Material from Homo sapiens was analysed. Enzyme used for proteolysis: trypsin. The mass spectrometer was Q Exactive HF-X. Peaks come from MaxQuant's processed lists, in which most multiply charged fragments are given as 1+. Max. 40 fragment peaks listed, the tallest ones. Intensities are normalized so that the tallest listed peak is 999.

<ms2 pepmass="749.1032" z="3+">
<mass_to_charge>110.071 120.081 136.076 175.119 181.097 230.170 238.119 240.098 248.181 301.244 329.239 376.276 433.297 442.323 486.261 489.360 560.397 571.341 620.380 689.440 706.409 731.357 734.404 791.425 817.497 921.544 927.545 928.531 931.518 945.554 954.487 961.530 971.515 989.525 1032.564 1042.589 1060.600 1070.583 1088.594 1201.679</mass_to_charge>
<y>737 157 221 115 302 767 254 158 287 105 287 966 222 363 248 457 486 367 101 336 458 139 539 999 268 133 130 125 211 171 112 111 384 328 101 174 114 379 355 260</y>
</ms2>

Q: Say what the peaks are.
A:
mz,ion
376.276,y1
489.360,y2
560.397,y3
689.440,y4
817.497,y5
945.554,y6
571.341,b4
734.404,b5
791.425,b6
989.525,b8
1088.594,b9
1201.679,b10
927.545,y6-H2O
928.531,y6-NH3
620.380,y9-NH3++
971.515,b8-H2O
1070.583,b9-H2O
706.409,a5
961.530,a8
1060.600,a9
136.076,Imm-Y
230.170,tag ion

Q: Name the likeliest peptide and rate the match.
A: (tmt)-LGGNYGPTVLVQQEALK(tmt) (0.99)

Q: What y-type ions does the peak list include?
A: y1, y2, y3, y4, y5 and y6.

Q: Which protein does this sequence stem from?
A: Branched-chain-amino-acid aminotransferase, mitochondrial (BCAT2, O15382), residues 230 to 246.

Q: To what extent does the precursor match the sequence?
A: Theory gives m/z 749.1034; the error is then -0.3 ppm.